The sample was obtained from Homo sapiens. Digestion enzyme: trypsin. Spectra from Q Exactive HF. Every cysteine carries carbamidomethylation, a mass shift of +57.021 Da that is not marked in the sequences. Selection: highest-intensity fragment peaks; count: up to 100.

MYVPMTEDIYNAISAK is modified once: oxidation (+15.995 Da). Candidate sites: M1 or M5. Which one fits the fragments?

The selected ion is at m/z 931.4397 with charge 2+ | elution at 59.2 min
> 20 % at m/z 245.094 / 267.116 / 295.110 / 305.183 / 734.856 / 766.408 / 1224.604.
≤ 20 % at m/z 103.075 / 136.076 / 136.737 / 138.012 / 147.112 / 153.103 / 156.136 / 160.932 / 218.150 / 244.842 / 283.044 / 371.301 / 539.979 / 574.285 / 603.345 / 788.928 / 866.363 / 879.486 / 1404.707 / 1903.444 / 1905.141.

With the modification at M5, the peptide reads MYVPM[+15.9949]TEDIYNAISAK. Judged by b2 at 295.110 and y13²⁺ at 734.856, the fit is to M5 and not to M1.

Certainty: very high
Peak annotations:
* 136.076 = imm Y
* 147.112 = y1
* 218.150 = y2
* 245.094 = internal PM[+15.9949]
* 267.116 = a2
* 295.110 = b2
* 305.183 = y3
* 603.345 = y6
* 734.856 = y13²⁺
* 766.408 = y7
* 879.486 = y8
* 1224.604 = y11
* 1404.707 = y13-CH4SO